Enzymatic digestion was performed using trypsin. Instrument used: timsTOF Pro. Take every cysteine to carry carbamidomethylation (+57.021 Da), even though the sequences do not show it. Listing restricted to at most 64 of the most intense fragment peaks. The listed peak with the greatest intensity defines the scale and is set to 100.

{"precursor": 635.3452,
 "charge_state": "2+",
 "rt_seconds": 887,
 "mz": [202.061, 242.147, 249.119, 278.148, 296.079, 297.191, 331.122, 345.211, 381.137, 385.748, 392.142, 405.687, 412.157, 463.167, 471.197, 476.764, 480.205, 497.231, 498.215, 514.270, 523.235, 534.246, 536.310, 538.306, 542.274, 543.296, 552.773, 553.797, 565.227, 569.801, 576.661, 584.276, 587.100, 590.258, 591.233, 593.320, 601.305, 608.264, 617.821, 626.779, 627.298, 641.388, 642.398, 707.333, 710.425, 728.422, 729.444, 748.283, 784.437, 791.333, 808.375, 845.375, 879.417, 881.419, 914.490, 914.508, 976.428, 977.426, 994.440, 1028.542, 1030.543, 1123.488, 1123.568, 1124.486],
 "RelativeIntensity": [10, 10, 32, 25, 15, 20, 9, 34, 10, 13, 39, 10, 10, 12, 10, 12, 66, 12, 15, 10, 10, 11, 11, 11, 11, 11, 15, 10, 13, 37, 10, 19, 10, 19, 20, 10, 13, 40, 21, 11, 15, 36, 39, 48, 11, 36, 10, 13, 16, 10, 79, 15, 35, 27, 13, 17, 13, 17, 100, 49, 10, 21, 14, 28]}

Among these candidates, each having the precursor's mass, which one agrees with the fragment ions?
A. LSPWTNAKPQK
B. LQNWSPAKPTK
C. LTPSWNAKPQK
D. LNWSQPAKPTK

Candidate B.

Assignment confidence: confident
Matched peaks:
b2+	242.147
y3+	345.211
a4+	514.270
b4+	542.274
y10-H2O++	569.801
y6+	641.388
y7-H2O+	710.425
y7+	728.422
y8+	914.508
y9+	1028.542
b10+	1123.568